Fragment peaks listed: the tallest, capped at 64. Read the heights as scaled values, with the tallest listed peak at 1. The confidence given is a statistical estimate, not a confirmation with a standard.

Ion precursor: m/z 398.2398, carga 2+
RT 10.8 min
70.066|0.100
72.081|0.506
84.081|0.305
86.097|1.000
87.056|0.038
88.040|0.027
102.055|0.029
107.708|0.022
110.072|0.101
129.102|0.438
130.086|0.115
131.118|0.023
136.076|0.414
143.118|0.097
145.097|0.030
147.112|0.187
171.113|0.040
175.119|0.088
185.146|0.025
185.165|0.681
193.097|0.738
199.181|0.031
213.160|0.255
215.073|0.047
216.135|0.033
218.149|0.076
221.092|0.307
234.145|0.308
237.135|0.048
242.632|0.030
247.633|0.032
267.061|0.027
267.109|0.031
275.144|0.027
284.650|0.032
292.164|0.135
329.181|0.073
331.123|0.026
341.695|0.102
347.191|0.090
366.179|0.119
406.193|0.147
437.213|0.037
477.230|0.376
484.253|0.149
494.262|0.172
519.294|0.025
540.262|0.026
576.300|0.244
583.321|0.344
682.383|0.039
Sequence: LVVHEAK - firm, 99%
Formula: C36H62N10O10 | Calculated monoisotopic mass: 794.4650 Da | Mass error: +0.0 ppm | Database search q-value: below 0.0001
Fragment annotation: 72.081: imm(V), 84.081: imm(K-NH3), 86.097: imm(L/I), 102.055: imm(E), 110.072: imm(H), 129.102: y1-H2O, 130.086: y1-NH3, 147.112: y1, 185.165: a2, 213.160: b2, 218.149: y2, 237.135: VH internal, 242.632: y4++, 267.109: HE internal, 292.164: y5++, 329.181: y3-H2O, 341.695: y6++, 347.191: y3, 366.179: VHE internal, 437.213: VHEA internal, 484.253: y4, 583.321: y5, 682.383: y6

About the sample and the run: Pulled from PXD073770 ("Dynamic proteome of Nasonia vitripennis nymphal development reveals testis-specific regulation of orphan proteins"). Sampled organism(s): Nasonia vitripennis. Proteolysis: trypsin. The instrument used was Q Exactive HF.